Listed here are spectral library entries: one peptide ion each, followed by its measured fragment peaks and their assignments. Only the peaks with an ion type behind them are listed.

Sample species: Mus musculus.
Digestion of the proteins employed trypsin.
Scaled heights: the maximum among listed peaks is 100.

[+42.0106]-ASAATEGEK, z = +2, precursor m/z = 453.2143
[
  [102.056] 13 <E immonium>
  [114.055] 7 <b1>
  [129.102] 100 <y1-H2O>
  [130.086] 21 <y1-NH3>
  [147.113] 27 <y1>
  [183.077] 26 <b2-H2O>
  [201.088] 16 <b2>
  [212.103] 9 <internal SAA-H2O>
  [230.112] 26 <internal SAA>
  [254.115] 22 <b3-H2O>
  [258.145] 9 <y2-H2O>
  [272.129] 9 <b3>
  [276.156] 7 <y2>
  [333.175] 20 <y3>
  [444.212] 22 <b5>
  [462.222] 12 <y4>
  [545.249] 12 <y5-H2O>
  [563.265] 38 <y5>
  [634.305] 77 <y6>
  [705.337] 20 <y7>
  [792.366] 20 <y8>
]
Probability: 99%

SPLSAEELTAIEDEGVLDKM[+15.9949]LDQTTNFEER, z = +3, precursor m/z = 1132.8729
[
  [157.097] 84 <a2>
  [175.119] 45 <y1>
  [183.149] 31 <internal PL-CO>
  [185.092] 100 <b2>
  [211.144] 21 <internal PL>
  [280.166] 67 <b3-H2O>
  [298.176] 81 <b3>
  [304.162] 36 <y2>
  [367.198] 45 <b4-H2O>
  [385.209] 48 <b4>
  [438.235] 62 <b5-H2O>
  [456.245] 25 <b5>
  [498.259] 16 <internal PLSAE>
  [567.277] 21 <b6-H2O>
  [580.271] 16 <y4>
  [585.289] 41 <b6>
  [694.320] 20 <y5>
  [696.321] 22 <b7-H2O>
  [714.331] 64 <b7>
  [764.361] 18 <y12²⁺>
  [795.366] 24 <y6>
  [827.410] 23 <b8>
  [878.424] 15 <y14²⁺>
  [896.410] 24 <y7>
  [928.457] 18 <b9>
  [956.454] 18 <y16²⁺>
  [981.483] 16 <b10-H2O>
  [999.489] 18 <b10>
  [1020.977] 26 <y17²⁺>
  [1024.467] 85 <y8>
  [1078.489] 19 <y18²⁺>
  [1139.497] 28 <y9>
  [1143.020] 34 <y19²⁺>
  [1167.560] 18 <y20-CH4SO²⁺>
  [1199.565] 39 <y20²⁺>
  [1235.081] 43 <y21²⁺>
  [1252.584] 30 <y10>
  [1253.595] 58 <y22-CH4SO²⁺>
  [1285.603] 63 <y22²⁺>
  [1335.616] 25 <y11-CH4SO>
  [1342.139] 37 <y23²⁺>
  [1374.660] 21 <y24-CH4SO²⁺>
  [1399.627] 24 <y11>
  [1406.672] 40 <y24²⁺>
  [1439.182] 21 <y25-CH4SO²⁺>
  [1463.705] 19 <y12-CH4SO>
  [1471.180] 37 <y25²⁺>
  [1506.704] 26 <y26²⁺>
  [1518.219] 26 <y27-CH4SO²⁺>
  [1550.212] 43 <y27²⁺>
  [1642.717] 21 <y13>
  [1755.826] 16 <y14>
]
Probability: 99%

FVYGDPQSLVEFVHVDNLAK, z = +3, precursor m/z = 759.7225
[
  [101.071] 7 <Q immonium>
  [102.055] 5 <E immonium>
  [110.072] 17 <H immonium>
  [120.081] 100 <F immonium>
  [129.102] 23 <y1-H2O>
  [130.086] 4 <y1-NH3>
  [136.076] 59 <Y immonium>
  [147.113] 11 <y1>
  [198.123] 5 <internal PQ-CO>
  [200.139] 6 <y2-H2O>
  [201.123] 7 <y2-NH3>
  [218.150] 6 <y2>
  [219.149] 88 <a2>
  [221.090] 4 <internal YG>
  [226.118] 28 <internal PQ>
  [228.134] 4 <internal NL>
  [229.117] 4 <internal VE>
  [247.144] 34 <b2>
  [295.140] 4 <internal PQS-H2O>
  [313.150] 10 <internal PQS>
  [336.119] 16 <internal YGD>
  [426.234] 6 <internal PQSL>
  [445.279] 6 <y4>
  [525.303] 5 <internal PQSLV>
  [560.302] 11 <y5>
  [659.375] 7 <y6>
  [735.904] 6 <y13²⁺>
  [796.432] 19 <y7>
  [848.458] 24 <y15²⁺>
  [895.496] 8 <y8>
  [1016.013] 4 <y18²⁺>
  [1016.515] 6 <y18²⁺ isotope>
  [1042.565] 9 <y9>
  [1171.611] 16 <y10>
  [1270.681] 15 <y11>
  [1383.759] 6 <y12>
  [1470.798] 9 <y13>
]
Probability: 99%

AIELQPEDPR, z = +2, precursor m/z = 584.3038
[
  [101.071] 7 <Q immonium>
  [102.055] 4 <E immonium>
  [157.133] 32 <a2>
  [175.119] 9 <y1>
  [185.128] 28 <b2>
  [215.138] 4 <internal IE-CO>
  [225.123] 6 <internal IE-H2O>
  [226.118] 3 <internal QP>
  [242.150] 4 <internal LQ>
  [243.133] 5 <internal IE>
  [272.171] 100 <y2>
  [314.171] 24 <b3>
  [342.129] 5 <internal PED>
  [353.181] 3 <internal ELQ-H2O>
  [371.193] 2 <internal ELQ>
  [427.254] 3 <b4>
  [613.294] 33 <y5>
  [724.332] 4 <y6-NH3>
  [741.358] 33 <y6>
  [854.440] 9 <y7>
  [983.480] 11 <y8>
]
Probability: 99%